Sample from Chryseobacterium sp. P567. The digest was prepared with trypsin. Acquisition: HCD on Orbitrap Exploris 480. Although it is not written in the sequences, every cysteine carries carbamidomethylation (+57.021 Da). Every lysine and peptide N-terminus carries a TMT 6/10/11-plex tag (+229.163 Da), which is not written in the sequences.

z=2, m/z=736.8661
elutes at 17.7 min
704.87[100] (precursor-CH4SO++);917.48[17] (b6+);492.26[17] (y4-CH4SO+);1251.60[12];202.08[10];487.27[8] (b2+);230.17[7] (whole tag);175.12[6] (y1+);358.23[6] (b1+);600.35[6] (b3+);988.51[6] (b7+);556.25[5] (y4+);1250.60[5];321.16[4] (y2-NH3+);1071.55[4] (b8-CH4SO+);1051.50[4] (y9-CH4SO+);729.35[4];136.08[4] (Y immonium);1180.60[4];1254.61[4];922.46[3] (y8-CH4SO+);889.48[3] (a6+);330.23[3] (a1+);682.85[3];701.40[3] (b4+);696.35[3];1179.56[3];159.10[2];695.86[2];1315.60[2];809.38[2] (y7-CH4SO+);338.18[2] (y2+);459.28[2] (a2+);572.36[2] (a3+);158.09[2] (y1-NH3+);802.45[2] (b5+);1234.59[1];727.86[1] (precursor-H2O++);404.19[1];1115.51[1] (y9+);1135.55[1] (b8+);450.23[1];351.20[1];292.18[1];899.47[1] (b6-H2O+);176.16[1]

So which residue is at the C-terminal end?
Arginine, symbol R.

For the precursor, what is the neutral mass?
(m/z − 1.00728) × 2 = 1471.718 Da.

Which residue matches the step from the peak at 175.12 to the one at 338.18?
The spacing of 163.06 matches tyrosine (Y), whose residue mass is 163.06.

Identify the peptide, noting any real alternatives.
QEITTDAM[Oxidation]YR (99%)

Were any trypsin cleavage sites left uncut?
No, none.

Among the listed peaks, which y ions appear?
y1, y2, y4 and y9.

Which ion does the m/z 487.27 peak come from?
At m/z 487.27 the ion is b2+, which denotes the first 2 residues (QE), charge 1+.